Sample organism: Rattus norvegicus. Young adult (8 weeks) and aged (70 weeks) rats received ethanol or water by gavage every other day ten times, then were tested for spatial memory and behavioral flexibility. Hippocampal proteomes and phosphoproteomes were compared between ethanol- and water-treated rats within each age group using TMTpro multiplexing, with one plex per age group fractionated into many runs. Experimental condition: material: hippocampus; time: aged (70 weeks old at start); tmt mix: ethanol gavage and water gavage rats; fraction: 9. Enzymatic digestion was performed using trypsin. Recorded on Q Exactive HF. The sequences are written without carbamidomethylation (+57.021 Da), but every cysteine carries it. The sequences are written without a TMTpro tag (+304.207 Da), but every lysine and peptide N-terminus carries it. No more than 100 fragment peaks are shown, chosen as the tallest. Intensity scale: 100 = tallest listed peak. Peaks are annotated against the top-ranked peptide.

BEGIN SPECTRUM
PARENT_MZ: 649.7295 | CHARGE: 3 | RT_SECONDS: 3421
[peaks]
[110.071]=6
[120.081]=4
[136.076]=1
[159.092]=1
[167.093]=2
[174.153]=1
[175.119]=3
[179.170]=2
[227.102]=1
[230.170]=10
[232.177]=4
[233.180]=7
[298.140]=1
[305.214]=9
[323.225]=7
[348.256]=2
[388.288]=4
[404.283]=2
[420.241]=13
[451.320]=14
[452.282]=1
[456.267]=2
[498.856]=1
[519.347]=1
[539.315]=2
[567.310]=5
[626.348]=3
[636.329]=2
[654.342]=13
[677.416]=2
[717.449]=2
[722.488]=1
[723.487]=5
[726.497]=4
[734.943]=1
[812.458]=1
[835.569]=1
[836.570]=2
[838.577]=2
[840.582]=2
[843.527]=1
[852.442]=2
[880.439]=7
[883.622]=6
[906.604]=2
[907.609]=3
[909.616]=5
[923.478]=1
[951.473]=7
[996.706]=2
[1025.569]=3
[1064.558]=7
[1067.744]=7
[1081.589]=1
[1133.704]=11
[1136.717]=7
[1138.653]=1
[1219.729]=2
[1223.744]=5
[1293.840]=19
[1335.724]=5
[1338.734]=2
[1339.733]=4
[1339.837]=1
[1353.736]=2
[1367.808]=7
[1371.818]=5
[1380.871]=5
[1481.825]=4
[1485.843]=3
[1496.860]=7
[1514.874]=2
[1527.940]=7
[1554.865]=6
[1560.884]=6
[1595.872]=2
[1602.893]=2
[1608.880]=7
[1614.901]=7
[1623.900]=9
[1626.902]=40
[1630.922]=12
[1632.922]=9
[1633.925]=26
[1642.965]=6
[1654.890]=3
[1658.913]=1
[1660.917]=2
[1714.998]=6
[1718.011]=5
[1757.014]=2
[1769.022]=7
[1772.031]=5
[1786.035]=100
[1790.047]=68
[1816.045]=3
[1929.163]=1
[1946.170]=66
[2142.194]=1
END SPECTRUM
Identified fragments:
451.320 y1 +K
883.622 y2 +K
996.706 y3 +L
498.856 y3²⁺
1067.744 y4 +A
1293.840 y6 +PE
1380.871 y7 +S
1527.940 y8 +F
420.241 b1 +D
567.310 b2 +F
654.342 b3 +S
880.439 b5 +PE
951.473 b6 +A
1064.558 b7 +L
1496.860 b8 +K
636.329 b3-H2O
539.315 a2
626.348 a3
852.442 a5
923.478 a6
120.081 F immonium
305.214 intact tag
Top candidate: DFSPEALKK [99%]
Mods: only the fixed ones
Molecular formula: C71[13C]21H150N14[15N]6O24
Monoisotopic mass: 1946.1658 Da
Mass error: +0.4 ppm
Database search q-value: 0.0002
Protein's organism: Rattus norvegicus
Precursor neutral mass: 1946.167 Da
Order not fixed by the main ion series: P4-E5